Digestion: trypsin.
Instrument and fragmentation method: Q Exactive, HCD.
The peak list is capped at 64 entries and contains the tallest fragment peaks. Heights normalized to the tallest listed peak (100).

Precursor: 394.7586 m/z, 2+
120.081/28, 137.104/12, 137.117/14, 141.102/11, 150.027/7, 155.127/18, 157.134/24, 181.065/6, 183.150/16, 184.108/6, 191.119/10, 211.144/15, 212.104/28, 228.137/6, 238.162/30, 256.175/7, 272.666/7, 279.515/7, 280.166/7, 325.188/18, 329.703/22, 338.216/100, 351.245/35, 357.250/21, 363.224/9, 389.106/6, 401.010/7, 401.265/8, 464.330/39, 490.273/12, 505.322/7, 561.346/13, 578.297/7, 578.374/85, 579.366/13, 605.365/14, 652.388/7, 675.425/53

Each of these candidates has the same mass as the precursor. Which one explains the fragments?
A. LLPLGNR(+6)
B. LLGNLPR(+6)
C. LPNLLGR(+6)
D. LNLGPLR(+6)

Option C: LPNLLGR(+6).

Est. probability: 0.99
Assigned peaks: {"238.16": "y2", "351.25": "y3", "464.33": "y4", "578.37": "y5", "675.43": "y6", "338.22": "y6(2+)", "211.14": "b2", "325.19": "b3", "561.35": "y5-NH3", "329.70": "y6-NH3(2+)", "183.15": "a2", "184.11": "internal PN-CO", "212.10": "internal PN", "228.14": "internal NL"}